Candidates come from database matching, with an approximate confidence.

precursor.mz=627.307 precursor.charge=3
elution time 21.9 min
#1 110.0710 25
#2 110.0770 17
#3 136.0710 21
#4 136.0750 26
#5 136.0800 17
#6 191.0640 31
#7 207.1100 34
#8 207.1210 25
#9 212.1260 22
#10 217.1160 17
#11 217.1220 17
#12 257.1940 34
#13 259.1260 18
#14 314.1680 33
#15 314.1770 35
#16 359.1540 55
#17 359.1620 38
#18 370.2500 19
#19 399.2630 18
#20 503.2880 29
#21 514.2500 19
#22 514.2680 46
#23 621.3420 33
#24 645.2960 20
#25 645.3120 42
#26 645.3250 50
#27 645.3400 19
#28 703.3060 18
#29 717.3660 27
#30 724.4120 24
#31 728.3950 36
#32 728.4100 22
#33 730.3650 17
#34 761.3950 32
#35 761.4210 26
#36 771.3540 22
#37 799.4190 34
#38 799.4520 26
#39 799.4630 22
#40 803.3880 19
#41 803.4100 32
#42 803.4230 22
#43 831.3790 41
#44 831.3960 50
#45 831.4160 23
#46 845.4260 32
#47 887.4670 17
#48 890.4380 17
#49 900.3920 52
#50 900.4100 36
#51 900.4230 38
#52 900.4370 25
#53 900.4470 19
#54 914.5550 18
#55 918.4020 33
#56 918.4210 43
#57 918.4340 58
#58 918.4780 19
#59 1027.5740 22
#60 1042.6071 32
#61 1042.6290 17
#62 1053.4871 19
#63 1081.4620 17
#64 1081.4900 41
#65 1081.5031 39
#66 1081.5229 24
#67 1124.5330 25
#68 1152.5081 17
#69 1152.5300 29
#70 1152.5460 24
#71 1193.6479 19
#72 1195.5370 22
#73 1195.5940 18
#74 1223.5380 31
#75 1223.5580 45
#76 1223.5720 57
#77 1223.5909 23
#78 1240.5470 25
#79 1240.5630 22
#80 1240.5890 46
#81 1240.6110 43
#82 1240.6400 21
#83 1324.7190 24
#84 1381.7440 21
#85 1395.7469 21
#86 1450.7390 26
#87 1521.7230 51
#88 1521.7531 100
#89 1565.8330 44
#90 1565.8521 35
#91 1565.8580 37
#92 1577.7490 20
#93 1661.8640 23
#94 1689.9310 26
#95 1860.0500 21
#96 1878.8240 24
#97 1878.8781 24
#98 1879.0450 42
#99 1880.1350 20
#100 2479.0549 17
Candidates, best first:
1. DRIEMWSYAAKVAPADG	secure
Formula: C83H126N22O26S
Calculated monoisotopic mass: 1878.8934 Da
Share of listed intensity explained: 23%
Backbone bonds with an ion: 10 of 16
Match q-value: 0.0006
Measured neutral mass: 1878.899 Da
What each peak is:
- immonium Y, 136.0750
- y2, 191.0640
- y4, 359.1540
- b4, 514.2680
- b5, 645.2960
- y8, 728.3950
- y9, 799.4190
- a6, 803.3880
- b6, 831.3790
- b15++, 845.4260
- b7-H2O, 900.4100
- b7, 918.4210
- a8, 1053.4871
- b8, 1081.4900
- b9, 1152.5081
- b10, 1223.5580
- b12, 1450.7390
- b13, 1521.7531

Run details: Species sampled: Homo sapiens. Sample details: run type: fraction series; strain: IHW09090; material: HLA-homozygous B lymphoblastoid cells; medium: RPMI with 15% fetal bovine serum and sodium pyruvate; extract: HLA-DQ-bound peptides (SPVL3 antibody affinity eluate); fraction: RP-HPLC fraction 22. Was there a digestion step? No, the peptides were measured without protease treatment. The experiment used TripleTOF 5600 as its mass spectrometer.